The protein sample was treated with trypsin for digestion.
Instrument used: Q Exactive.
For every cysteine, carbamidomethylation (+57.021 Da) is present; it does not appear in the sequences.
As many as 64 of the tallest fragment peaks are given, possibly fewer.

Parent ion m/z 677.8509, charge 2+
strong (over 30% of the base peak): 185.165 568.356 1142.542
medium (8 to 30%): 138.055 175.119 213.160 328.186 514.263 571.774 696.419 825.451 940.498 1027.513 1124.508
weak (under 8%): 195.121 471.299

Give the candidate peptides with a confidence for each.
LVDSDEQPPKAR, 99%

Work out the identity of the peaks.
y1 = 175.119, y4 = 471.299, y5 = 568.356, y6 = 696.419, y7 = 825.451, y9 = 1027.513, y9(2+) = 514.263, y10 = 1142.542, y10(2+) = 571.774, b2 = 213.160, b3 = 328.186, a2 = 185.165

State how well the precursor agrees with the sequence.
Against the calculated m/z of 677.8517, the error is -1.2 ppm.

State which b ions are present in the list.
b2 and b3.

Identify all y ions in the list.
y1, y4, y5, y6, y7, y9 and y10.

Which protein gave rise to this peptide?
Probable acyl-CoA thiolase (PA2553, Q9I0T1), residues 216 to 227.